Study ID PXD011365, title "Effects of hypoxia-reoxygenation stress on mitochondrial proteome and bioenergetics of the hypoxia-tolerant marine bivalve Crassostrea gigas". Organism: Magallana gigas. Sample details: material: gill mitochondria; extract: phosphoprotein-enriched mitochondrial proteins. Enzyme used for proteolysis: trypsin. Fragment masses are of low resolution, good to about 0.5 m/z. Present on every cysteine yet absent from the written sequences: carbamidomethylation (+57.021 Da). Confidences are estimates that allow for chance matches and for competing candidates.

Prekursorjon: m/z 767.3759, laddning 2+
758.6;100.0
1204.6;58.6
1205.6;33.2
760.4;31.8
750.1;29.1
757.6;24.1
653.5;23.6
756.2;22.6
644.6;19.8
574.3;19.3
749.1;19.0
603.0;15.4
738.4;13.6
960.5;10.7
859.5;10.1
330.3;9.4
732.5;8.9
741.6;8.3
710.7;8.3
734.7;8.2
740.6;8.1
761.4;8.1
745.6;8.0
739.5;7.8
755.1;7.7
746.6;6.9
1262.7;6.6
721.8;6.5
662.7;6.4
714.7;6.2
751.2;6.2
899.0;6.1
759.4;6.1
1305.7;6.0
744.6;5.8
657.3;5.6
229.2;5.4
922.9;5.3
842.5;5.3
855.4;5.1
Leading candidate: NNTPFTVWGTGSPR, almost certain, 99%
Mass error: +0.0 ppm
Bonds covered: 6 of 13
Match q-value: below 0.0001
Measured neutral mass: 1532.737 Da
Residues the ladder does not order: P4-T6, W8-S12, P13-R14
What each peak is: 758.6 precursor-H2O++ | 1204.6 y11 | 1205.6 y11 M+1 | 760.4 y7 | 653.5 y12++ | 644.6 y12-H2O++ | 574.3 b5 or y6 | 603.0 y11++ | 960.5 y9 or b8 | 859.5 y8 | 330.3 b3 | 710.7 y13++ | 761.4 y7 M+1 | 1262.7 b12 | 1305.7 y12 | 657.3 b6-H2O | 229.2 b2 | 842.5 y8-NH3